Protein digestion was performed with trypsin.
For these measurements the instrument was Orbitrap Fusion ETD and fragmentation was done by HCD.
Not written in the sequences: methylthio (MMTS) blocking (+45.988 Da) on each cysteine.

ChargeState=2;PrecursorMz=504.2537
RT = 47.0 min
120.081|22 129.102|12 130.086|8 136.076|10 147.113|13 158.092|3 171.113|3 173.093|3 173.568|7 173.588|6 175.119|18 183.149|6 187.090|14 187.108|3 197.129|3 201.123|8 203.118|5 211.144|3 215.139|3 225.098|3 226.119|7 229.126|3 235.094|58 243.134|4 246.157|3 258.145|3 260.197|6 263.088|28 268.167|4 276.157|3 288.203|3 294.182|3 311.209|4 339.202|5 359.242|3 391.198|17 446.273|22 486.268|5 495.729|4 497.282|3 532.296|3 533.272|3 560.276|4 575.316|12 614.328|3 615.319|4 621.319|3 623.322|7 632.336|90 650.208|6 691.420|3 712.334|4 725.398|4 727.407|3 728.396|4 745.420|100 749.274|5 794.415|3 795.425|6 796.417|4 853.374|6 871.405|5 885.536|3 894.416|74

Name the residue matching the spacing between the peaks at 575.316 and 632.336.
Difference 57.020, in line with glycine (G) (residue mass 57.021).

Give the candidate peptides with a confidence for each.
ICLGESIAR (very high)

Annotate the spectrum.
158.092 y1-NH3, 171.113 internal LG, 175.119 y1, 201.123 internal SI, 235.094 a2, 246.157 y2, 263.088 b2, 359.242 y3, 446.273 y4, 575.316 y5, 614.328 y6-H2O, 632.336 y6, 727.407 y7-H2O, 728.396 y7-NH3, 745.420 y7, 894.416 y8

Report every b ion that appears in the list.
b2.

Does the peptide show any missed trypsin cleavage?
None were missed.

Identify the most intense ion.
Assignment for m/z 745.420: y7, i.e. the last 7 residues (LGESIAR), charge 1+.